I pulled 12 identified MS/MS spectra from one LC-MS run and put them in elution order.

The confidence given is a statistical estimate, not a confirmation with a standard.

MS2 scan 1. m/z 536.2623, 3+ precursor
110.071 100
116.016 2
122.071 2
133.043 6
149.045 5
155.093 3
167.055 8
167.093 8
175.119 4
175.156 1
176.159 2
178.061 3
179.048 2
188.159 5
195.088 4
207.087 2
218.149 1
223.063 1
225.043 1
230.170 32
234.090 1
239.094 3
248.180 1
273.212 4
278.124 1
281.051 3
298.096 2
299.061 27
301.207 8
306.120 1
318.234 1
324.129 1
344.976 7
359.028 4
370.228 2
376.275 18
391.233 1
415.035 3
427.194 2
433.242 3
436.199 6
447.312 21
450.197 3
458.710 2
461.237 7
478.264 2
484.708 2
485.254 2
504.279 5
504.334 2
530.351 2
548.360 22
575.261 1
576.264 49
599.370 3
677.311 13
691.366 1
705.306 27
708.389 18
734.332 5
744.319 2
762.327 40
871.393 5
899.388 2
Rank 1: [TMT6plex]-AC[Carbamidomethyl]DEGHC[Carbamidomethyl]TAK[TMT6plex]
Conf.: near certain, 99%
Precursor mass error: +0.4 ppm
Observed mass: 1605.765 Da
Ions assigned: y1 at 376.28; y2 at 447.31; y3 at 548.36; y4 at 708.39; b1 at 301.21; b2 at 461.24; b3 at 576.26; b4 at 705.31; b5 at 762.33; b6 at 899.39; b6++ at 450.20; y3-H2O at 530.35; y4-NH3 at 691.37; b5-H2O at 744.32; a1 at 273.21; a2 at 433.24; a4 at 677.31; a5 at 734.33; a6 at 871.39; int(GH-CO) at 167.09; int(GH) at 195.09; int(HC[Carbamidomethyl]) at 298.10; int(EGH-H2O) at 306.12; int(EGH) at 324.13; imm. H at 110.07; imm. C(cam) at 133.04; whole tag at 230.17

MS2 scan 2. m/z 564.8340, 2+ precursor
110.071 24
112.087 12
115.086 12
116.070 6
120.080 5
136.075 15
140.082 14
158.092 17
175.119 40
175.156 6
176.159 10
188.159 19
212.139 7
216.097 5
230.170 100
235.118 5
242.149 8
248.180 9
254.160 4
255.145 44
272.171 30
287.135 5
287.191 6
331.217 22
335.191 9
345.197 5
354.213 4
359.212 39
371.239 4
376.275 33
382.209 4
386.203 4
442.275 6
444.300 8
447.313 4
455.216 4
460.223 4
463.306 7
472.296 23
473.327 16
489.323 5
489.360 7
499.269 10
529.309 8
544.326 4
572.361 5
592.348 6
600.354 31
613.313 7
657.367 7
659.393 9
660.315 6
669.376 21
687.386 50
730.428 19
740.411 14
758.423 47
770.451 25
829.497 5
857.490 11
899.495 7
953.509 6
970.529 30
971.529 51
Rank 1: [TMT6plex]-ELQSAVPR
Conf.: near certain, 99%
Precursor mass error: +2.9 ppm
Observed mass: 1127.653 Da
Ions assigned: y1 at 175.12; y2 at 272.17; y3 at 371.24; y4 at 442.28; y5 at 529.31; y6 at 657.37; y7 at 770.45; b1 at 359.21; b2 at 472.30; b3 at 600.35; b4 at 687.39; b5 at 758.42; b6 at 857.49; y1-NH3 at 158.09; y2-H2O at 254.16; y2-NH3 at 255.15; y3-NH3 at 354.21; b4-H2O at 669.38; b5-H2O at 740.41; a1 at 331.22; a2 at 444.30; a3 at 572.36; a4 at 659.39; a5 at 730.43; a6 at 829.50; int(QS) at 216.10; int(LQ) at 242.15; int(QSA) at 287.14; int(QSAV) at 386.20; imm. R-NH3 at 112.09; whole tag at 230.17

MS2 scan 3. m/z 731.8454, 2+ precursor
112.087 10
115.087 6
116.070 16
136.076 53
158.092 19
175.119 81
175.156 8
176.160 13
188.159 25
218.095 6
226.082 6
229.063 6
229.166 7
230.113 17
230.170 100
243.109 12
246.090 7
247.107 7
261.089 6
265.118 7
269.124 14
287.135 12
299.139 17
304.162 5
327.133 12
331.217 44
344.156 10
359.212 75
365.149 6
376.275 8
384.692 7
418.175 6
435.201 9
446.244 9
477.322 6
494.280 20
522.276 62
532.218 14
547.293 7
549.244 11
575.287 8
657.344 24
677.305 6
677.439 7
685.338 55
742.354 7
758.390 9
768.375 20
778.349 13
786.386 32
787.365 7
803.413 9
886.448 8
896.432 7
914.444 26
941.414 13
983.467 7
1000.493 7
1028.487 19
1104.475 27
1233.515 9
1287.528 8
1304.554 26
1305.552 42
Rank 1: [TMT6plex]-EYYTQNMER
Conf.: near certain, 99%
Precursor mass error: +0.1 ppm
Observed mass: 1461.676 Da
Ions assigned: y1 at 175.12; y2 at 304.16; y3 at 435.20; y4 at 549.24; y5 at 677.31; y6 at 778.35; y7 at 941.41; y8 at 1104.48; b1 at 359.21; b2 at 522.28; b3 at 685.34; b4 at 786.39; b5 at 914.44; b6 at 1028.49; y1-NH3 at 158.09; y2-NH3 at 287.14; y3-NH3 at 418.18; y4-NH3 at 532.22; b4-H2O at 768.38; b5-H2O at 896.43; a1 at 331.22; a2 at 494.28; a3 at 657.34; a4 at 758.39; a5 at 886.45; a6 at 1000.49; int(NM-CO) at 218.10; int(TQ) at 230.11; int(QN) at 243.11; int(NM) at 246.09; int(YT-H2O) at 247.11; int(ME) at 261.09; int(YT) at 265.12; int(YY-CO) at 299.14; int(YY) at 327.13; int(TQN) at 344.16; imm. R-NH3 at 112.09; imm. Y at 136.08; whole tag at 230.17

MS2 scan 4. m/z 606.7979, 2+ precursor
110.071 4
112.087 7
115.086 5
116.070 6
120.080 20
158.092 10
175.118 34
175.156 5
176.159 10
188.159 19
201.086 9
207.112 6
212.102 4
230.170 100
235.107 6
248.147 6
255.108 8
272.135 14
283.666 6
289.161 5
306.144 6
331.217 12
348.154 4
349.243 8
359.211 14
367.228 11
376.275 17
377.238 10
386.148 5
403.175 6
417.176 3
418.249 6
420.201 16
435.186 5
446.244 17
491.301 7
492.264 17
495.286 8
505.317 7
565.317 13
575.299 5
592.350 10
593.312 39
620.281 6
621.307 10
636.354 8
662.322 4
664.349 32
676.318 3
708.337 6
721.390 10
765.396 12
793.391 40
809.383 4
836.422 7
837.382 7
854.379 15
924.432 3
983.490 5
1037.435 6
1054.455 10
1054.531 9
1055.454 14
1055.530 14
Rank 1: [TMT6plex]-ESFAEMNR
Conf.: near certain, 99%
Precursor mass error: +0.4 ppm
Observed mass: 1211.581 Da
Ions assigned: y1 at 175.12; y2 at 289.16; y3 at 420.20; y5 at 620.28; y7 at 854.38; b1 at 359.21; b2 at 446.24; b3 at 593.31; b4 at 664.35; b5 at 793.39; b6 at 924.43; y1-NH3 at 158.09; y2-NH3 at 272.14; y3-NH3 at 403.18; b3-H2O at 575.30; a1 at 331.22; a2 at 418.25; a3 at 565.32; a4 at 636.35; a5 at 765.40; int(AE) at 201.09; int(SF-CO) at 207.11; int(SF) at 235.11; int(SFA) at 306.14; int(FAE) at 348.15; int(SFAE) at 435.19; imm. R-NH3 at 112.09; imm. F at 120.08; whole tag at 230.17

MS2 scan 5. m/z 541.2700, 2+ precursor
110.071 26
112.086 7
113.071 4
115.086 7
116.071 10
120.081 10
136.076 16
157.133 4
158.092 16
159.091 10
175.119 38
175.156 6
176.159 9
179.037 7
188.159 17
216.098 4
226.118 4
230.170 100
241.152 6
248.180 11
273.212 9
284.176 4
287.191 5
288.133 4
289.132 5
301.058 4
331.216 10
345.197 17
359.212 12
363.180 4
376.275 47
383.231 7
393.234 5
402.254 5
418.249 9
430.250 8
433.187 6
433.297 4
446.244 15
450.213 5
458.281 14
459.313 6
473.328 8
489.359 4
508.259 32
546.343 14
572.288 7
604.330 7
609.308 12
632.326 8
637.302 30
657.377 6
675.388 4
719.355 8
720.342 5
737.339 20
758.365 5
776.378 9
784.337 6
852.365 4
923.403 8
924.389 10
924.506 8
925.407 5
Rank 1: [TMT6plex]-DTWSGMR
Conf.: near certain, 99%
Precursor mass error: +2.7 ppm
Observed mass: 1080.525 Da
Ions assigned: y1 at 175.12; y3 at 363.18; y4 at 450.21; y6 at 737.34; b1 at 345.20; b2 at 446.24; b3 at 632.33; b4 at 719.36; b5 at 776.38; y1-NH3 at 158.09; y2-NH3 at 289.13; y4-NH3 at 433.19; b5-H2O at 758.37; a2 at 418.25; a3 at 604.33; imm. R-NH3 at 112.09; imm. W at 159.09; whole tag at 230.17

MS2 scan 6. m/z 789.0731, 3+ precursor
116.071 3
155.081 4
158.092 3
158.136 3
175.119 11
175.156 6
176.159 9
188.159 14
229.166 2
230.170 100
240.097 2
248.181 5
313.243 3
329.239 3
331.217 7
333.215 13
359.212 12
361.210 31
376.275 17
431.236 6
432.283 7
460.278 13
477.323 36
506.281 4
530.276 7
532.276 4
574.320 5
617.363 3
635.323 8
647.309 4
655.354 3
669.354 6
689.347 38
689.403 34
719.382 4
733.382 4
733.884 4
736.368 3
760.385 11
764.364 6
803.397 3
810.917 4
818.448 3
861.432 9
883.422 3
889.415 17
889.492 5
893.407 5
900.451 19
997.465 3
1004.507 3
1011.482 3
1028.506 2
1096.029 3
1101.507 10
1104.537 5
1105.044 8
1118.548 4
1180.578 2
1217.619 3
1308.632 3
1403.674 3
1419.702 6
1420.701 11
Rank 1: [TMT6plex]-EFEEESK[TMT6plex]QPGVSEQQR
Conf.: near certain, 99%
Precursor mass error: +0.5 ppm
Observed mass: 2364.197 Da
Ions assigned: y1 at 175.12; y3 at 431.24; y5 at 647.31; y7 at 803.40; y8 at 900.45; y9 at 1028.51; b1 at 359.21; b2 at 506.28; b3 at 635.32; b4 at 764.36; b5 at 893.41; b7++ at 669.35; b8++ at 733.38; y1-NH3 at 158.09; y8-NH3 at 883.42; y9-NH3 at 1011.48; a1 at 331.22; a4 at 736.37; whole tag at 230.17; b8++ isotope at 733.88

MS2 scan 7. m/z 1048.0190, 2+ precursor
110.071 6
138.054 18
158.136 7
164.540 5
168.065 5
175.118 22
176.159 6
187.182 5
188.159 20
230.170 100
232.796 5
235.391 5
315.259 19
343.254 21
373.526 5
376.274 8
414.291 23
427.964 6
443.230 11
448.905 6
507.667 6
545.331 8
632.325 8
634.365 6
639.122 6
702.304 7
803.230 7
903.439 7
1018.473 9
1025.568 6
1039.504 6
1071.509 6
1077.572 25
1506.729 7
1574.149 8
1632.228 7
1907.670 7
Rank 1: [TMT6plex]-IAMENDDGRTEEEK[TMT6plex]
Conf.: near certain, 99%
Precursor mass error: -3.4 ppm
Observed mass: 2094.023 Da
Ions assigned: y1 at 376.27; y3 at 634.37; y7 at 1077.57; b1 at 343.25; b2 at 414.29; b3 at 545.33; b6 at 903.44; b7 at 1018.47; a1 at 315.26; precursor-NH3++ at 1039.50; whole tag at 230.17

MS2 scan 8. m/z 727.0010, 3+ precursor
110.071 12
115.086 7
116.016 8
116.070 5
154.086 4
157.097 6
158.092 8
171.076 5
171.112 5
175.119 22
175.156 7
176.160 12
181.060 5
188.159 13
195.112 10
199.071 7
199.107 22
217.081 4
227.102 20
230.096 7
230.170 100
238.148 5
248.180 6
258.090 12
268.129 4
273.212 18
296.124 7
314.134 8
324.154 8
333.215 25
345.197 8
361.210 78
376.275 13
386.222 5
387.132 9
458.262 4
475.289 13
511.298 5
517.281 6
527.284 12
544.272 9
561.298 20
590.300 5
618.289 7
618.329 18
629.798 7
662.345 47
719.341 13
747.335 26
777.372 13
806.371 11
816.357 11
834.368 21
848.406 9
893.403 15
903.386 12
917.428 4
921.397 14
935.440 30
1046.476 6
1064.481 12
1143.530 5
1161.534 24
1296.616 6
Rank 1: [TMT6plex]-MPC[Carbamidomethyl]ESSPPESADTPTSTR
Conf.: near certain, 99%
Precursor mass error: +1.8 ppm
Observed mass: 2177.981 Da
Ions assigned: y1 at 175.12; y5 at 561.30; y6 at 662.35; y7 at 777.37; y8 at 848.41; y9 at 935.44; y10 at 1064.48; y11 at 1161.53; y12++ at 629.80; b1 at 361.21; b2 at 458.26; b3 at 618.29; b4 at 747.34; b5 at 834.37; b6 at 921.40; y1-NH3 at 158.09; y5-NH3 at 544.27; y9-H2O at 917.43; y10-H2O at 1046.48; y11-H2O at 1143.53; b5-H2O at 816.36; b6-H2O at 903.39; a1 at 333.22; a3 at 590.30; a4 at 719.34; a5 at 806.37; a6 at 893.40; int(TP-CO) at 171.11; int(PP) at 195.11; int(ES-H2O) at 199.07; int(TP) at 199.11; int(ES) at 217.08; int(PE) at 227.10; int(PC[Carbamidomethyl]-CO) at 230.10; int(PC[Carbamidomethyl]) at 258.09; int(PES-H2O) at 296.12; int(PES) at 314.13; int(PPE) at 324.15; int(PC[Carbamidomethyl]E) at 387.13; whole tag at 230.17

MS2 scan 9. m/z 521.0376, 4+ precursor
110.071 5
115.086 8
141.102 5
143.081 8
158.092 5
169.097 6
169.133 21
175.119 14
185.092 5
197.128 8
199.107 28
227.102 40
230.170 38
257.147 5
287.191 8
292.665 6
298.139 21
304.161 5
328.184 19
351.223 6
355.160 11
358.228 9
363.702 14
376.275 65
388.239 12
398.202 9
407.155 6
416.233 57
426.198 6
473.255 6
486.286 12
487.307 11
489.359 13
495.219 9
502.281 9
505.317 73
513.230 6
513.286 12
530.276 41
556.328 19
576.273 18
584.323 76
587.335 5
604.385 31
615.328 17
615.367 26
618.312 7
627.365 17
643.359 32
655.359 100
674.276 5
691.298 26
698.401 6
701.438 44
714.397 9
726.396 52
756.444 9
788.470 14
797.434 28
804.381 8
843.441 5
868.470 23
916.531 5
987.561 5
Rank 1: [TMT6plex]-GEPAAAAAPEAGASPVEK[TMT6plex]
Conf.: near certain, 99%
Precursor mass error: +0.3 ppm
Observed mass: 2080.121 Da
Ions assigned: y1 at 376.28; y2 at 505.32; y3 at 604.39; y4 at 701.44; y4++ at 351.22; y5 at 788.47; y7 at 916.53; y8 at 987.56; b1 at 287.19; b2 at 416.23; b3 at 513.29; b4 at 584.32; b5 at 655.36; b6 at 726.40; b7 at 797.43; b8 at 868.47; y2-H2O at 487.31; a2 at 388.24; a4 at 556.33; a5 at 627.37; a6 at 698.40; int(AA-CO) at 115.09; int(PA-CO) at 141.10; int(AA) at 143.08; int(PA) at 169.10; int(PV-CO) at 169.13; int(SP) at 185.09; int(PV) at 197.13; int(EP-CO) at 199.11; int(EP) at 227.10; int(EPA) at 298.14; int(PEAG) at 355.16; int(PEAGA) at 426.20; int(PEAGAS) at 513.23; whole tag at 230.17

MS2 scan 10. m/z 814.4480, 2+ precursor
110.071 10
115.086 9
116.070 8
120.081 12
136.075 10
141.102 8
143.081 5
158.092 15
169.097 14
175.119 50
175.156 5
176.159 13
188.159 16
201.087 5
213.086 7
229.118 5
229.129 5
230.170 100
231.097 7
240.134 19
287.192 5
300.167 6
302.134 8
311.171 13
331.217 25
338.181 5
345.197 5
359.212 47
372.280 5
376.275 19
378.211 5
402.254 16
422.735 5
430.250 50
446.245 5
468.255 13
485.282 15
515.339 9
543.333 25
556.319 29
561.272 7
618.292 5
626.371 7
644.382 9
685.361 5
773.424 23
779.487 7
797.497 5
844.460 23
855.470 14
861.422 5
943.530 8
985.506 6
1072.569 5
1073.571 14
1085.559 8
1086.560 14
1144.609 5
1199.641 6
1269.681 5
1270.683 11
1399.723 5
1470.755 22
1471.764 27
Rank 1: [TMT6plex]-EAITEAVEAPAAAR
Conf.: near certain, 99%
Precursor mass error: +2.1 ppm
Observed mass: 1626.881 Da
Ions assigned: y1 at 175.12; y5 at 485.28; y6 at 556.32; y7 at 685.36; y9 at 855.47; y11 at 1085.56; y13 at 1269.68; b1 at 359.21; b2 at 430.25; b3 at 543.33; b4 at 644.38; b5 at 773.42; b6 at 844.46; b7 at 943.53; b8 at 1072.57; y1-NH3 at 158.09; y2-NH3 at 229.13; y3-NH3 at 300.17; y5-NH3 at 468.26; b4-H2O at 626.37; a1 at 331.22; a2 at 402.25; a3 at 515.34; int(AA-CO) at 115.09; int(AP-CO) at 141.10; int(AA) at 143.08; int(AP) at 169.10; int(EA) at 201.09; int(TE-H2O) at 213.09; int(VE) at 229.12; int(TE) at 231.10; int(APA) at 240.13; int(TEA) at 302.13; int(APAA) at 311.17; whole tag at 230.17

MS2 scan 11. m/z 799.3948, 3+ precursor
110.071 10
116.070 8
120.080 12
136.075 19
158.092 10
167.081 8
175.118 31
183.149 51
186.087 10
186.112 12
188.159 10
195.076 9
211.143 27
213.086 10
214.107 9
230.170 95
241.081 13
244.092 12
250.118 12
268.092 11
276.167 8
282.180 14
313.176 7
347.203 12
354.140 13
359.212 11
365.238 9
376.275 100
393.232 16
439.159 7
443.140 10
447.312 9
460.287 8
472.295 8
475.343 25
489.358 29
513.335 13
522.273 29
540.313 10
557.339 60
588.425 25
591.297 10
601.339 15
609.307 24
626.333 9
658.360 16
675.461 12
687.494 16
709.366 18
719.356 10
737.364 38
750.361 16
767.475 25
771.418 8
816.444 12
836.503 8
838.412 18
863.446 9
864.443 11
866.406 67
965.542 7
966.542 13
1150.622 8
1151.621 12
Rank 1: [TMT6plex]-ELEGWEPDDDPIEEHK[TMT6plex]
Conf.: very likely, 90%
Precursor mass error: +1.7 ppm
Observed mass: 2395.163 Da
Ions assigned: y1 at 376.28; y2 at 513.34; y4 at 771.42; b1 at 359.21; b2 at 472.30; b3 at 601.34; b4 at 658.36; y3-NH3++ at 313.18; imm. H at 110.07; whole tag at 230.17

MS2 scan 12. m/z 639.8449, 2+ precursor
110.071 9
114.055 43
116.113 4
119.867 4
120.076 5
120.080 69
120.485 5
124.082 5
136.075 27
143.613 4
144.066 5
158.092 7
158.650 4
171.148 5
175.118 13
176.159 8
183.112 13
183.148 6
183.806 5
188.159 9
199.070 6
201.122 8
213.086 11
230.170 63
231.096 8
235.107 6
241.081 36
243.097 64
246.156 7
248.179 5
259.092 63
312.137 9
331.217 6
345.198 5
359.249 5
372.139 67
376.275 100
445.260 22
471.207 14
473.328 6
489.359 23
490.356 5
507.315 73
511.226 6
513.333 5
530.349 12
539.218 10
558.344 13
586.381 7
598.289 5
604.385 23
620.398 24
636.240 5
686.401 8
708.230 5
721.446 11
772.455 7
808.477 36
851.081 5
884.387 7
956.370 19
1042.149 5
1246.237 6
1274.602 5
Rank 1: [Acetyl]-AEEVSTLMK[TMT6plex]
Conf.: near certain, 99%
Precursor mass error: +1.0 ppm
Observed mass: 1277.675 Da
Ions assigned: y1 at 376.28; y2 at 507.32; y3 at 620.40; y4 at 721.45; y5 at 808.48; b1 at 114.06; b2 at 243.10; b3 at 372.14; b4 at 471.21; y1-NH3 at 359.25; int(EE-CO) at 231.10; int(EE-H2O) at 241.08; int(EE) at 259.09; whole tag at 230.17

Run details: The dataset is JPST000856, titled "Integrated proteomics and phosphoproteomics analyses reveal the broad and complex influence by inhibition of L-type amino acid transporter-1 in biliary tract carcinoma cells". Species of origin: Homo sapiens. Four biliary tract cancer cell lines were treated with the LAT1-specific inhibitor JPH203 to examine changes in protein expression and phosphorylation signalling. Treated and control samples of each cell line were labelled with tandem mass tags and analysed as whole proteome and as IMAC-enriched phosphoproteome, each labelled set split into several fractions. Proteins were digested with trypsin. Source instrument: Q Exactive.